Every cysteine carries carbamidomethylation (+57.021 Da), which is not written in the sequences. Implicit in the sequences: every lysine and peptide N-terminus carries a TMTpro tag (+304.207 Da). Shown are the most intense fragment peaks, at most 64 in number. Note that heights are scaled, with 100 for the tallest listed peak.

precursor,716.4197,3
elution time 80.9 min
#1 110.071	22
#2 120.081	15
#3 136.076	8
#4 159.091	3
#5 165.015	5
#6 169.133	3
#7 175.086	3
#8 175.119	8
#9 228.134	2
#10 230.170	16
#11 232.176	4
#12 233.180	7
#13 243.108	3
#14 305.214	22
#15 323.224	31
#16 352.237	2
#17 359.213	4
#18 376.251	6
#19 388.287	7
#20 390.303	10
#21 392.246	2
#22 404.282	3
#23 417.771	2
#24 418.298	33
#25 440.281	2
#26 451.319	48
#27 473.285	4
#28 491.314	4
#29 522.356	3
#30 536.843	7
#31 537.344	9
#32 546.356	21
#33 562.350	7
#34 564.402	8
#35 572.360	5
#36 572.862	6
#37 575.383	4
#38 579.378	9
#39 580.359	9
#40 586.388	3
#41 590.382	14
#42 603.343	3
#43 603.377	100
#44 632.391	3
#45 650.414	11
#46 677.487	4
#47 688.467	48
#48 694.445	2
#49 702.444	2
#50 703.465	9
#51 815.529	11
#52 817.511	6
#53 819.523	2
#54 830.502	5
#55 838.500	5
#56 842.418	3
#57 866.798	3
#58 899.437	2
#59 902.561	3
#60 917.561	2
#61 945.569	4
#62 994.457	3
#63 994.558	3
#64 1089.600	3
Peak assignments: 451.319 [y1], 580.359 [y2], 359.213 [y3^2], 830.502 [y4], 1089.600 [y6], 392.246 [b1], 491.314 [b2], 590.382 [b3], 703.465 [b4], 817.511 [b5], 945.569 [b6], 562.350 [y2-18], 110.071 [imm. H], 305.214 [tag ion]
Peptide candidates: {"SVVLNQLCVLHEK": "99%"}
Modifications: only the fixed ones; Elemental formula: C83[13C]14H165N21[15N]4O26S; Calculated mass: 2146.2429 Da; Mass error: -2.6 ppm; Explained intensity: 26%; Backbone bonds with an ion: 11 of 12; Protein match: Albumin (ALB, P02768); Measured neutral mass: 2146.237 Da; Cleavage: one end was not made by the enzyme

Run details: Derived from Homo sapiens. Protease used: trypsin. MS instrument: Orbitrap Exploris 480 | fragmentation: HCD.